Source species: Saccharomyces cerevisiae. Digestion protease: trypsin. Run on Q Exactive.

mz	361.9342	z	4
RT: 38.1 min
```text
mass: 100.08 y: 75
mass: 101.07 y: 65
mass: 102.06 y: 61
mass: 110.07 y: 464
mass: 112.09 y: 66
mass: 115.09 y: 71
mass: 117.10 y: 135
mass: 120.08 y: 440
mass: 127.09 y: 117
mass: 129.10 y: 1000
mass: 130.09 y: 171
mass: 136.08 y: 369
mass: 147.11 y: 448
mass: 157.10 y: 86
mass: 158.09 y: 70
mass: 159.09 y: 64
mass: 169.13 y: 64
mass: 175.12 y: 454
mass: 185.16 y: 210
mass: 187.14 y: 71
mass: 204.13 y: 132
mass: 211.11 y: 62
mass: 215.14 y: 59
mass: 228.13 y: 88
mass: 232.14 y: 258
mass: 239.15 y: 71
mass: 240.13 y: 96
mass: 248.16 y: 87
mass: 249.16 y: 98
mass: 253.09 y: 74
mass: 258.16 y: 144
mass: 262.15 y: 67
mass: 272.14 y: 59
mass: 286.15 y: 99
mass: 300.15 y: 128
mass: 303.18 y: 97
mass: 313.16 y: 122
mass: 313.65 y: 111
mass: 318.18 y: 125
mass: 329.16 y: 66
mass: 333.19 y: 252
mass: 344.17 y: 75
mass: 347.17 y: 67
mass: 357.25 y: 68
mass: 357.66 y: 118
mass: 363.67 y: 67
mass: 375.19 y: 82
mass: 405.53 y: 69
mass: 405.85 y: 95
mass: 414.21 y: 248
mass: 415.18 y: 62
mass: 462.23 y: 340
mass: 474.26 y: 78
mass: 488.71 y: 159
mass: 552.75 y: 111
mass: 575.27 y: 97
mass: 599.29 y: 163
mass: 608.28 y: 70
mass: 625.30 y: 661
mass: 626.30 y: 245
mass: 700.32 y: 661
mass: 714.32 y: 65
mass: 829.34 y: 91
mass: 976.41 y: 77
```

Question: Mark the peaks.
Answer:
y1+ +R: 175.12
y2+ +S: 262.15
y3+ +A: 333.19
y4+ +E: 462.23
y5+ +H: 599.29
y5++: 300.15
y6+ +D: 714.32
y6++: 357.66
y7+ +D: 829.34
y7++: 415.18
y8+ +F: 976.41
y8++: 488.71
y9++ +K: 552.75
y1-NH3+: 158.09
y10-NH3++: 608.28
a2+: 185.16
imm(Q): 101.07
imm(E): 102.06
imm(H): 110.07
imm(R-NH3): 112.09
imm(F): 120.08

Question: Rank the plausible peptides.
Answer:
#1 LVQKFDDHEASR - 0.99

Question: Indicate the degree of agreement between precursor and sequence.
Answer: The calculated value is m/z 361.9349, and the resulting error is -2.0 ppm.

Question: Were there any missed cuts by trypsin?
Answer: Missed cleavage count: 1; located after K4.

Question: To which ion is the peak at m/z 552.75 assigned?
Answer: Identity of m/z 552.75: y9++ - the last 9 residues (KFDDHEASR), charge 2+.